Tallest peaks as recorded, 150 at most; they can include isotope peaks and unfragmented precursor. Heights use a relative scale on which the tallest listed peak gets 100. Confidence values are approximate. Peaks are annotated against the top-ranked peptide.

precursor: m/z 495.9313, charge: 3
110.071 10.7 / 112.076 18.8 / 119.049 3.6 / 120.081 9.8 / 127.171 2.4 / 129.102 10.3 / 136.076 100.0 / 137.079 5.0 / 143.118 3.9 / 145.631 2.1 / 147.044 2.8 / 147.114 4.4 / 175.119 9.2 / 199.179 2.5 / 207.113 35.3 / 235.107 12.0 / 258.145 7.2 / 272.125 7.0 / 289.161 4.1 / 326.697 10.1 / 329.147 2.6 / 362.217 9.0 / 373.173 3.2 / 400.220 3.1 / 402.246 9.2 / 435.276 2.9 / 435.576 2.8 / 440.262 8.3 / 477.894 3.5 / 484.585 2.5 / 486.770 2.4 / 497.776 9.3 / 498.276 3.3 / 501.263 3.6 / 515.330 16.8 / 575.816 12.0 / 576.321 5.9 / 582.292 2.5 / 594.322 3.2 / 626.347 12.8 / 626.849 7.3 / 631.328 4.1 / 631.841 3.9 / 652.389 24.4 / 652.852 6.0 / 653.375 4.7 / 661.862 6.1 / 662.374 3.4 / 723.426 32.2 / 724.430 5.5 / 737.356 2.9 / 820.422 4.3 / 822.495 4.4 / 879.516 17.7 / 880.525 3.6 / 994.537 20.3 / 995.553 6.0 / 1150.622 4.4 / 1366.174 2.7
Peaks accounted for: [(175.119, "y1+ +R"), (289.161, "y2+ +N"), (402.246, "y3+ +L"), (515.330, "y4+ +L"), (652.389, "y5+ +H"), (326.697, "y5++"), (723.426, "y6+ +A"), (362.217, "y6++"), (822.495, "y7+ +V"), (879.516, "y8+ +G"), (440.262, "y8++"), (994.537, "y9+ +D"), (497.776, "y9++"), (1150.622, "y10+ +K(+27.99)"), (575.816, "y10++"), (626.347, "y11++ +T"), (661.862, "y12++ +A"), (235.107, "b2+ +YA"), (652.852, "y12-H2O++"), (207.113, "a2+"), (258.145, "int(TK(+27.99))"), (272.125, "int(K(+27.99)D)"), (329.147, "int(K(+27.99)DG)"), (373.173, "int(TK(+27.99)D)"), (110.071, "imm H"), (136.076, "imm Y"), (137.079, "imm Y isotope"), (498.276, "y9++ isotope"), (576.321, "y10++ isotope"), (626.849, "y11++ isotope"), (724.430, "y6+ isotope"), (880.525, "y8+ isotope")]
Rank 1: YATK(+27.99)DGVAHLLNR (probable, 90%)
Formula: C65H104N20O20
Share of listed intensity explained: 78%
Bonds covered: 12 of 12
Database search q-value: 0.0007
Protein: Cytochrome b-c1 complex subunit 2, mitochondrial (QCR2, P07257)
Species: Saccharomyces cerevisiae
Observed mass: 1484.772 Da
Residues the ladder does not order: none

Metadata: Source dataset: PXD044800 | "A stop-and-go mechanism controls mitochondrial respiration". Sample organism: Saccharomyces cerevisiae. Experimental condition: material: mitochondria. The protein sample was treated with trypsin for digestion. Analysis was carried out on Orbitrap Exploris 480.